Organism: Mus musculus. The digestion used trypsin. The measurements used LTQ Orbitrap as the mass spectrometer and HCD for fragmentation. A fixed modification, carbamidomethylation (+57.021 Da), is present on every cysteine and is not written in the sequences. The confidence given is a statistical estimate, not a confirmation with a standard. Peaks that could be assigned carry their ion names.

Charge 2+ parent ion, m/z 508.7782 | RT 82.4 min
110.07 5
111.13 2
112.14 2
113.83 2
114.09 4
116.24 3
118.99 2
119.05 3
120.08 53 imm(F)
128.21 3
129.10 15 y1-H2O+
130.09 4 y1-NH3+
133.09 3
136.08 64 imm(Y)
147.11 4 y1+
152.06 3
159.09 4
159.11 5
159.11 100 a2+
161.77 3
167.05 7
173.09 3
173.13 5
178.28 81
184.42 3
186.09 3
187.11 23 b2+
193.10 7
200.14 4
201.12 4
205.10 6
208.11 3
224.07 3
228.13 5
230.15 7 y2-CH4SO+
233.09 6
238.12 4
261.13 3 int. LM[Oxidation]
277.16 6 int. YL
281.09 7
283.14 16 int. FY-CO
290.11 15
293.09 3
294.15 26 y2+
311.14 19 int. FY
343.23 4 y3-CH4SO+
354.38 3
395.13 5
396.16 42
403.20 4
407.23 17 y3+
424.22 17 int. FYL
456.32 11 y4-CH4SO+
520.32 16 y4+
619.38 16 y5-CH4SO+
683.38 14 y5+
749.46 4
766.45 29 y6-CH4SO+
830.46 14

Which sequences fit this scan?
SVFYLLM[Oxidation]K
Confidence: confident

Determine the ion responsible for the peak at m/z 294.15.
The ion y2+ accounts for m/z 294.15: the last 2 residues (MK), charge 1+.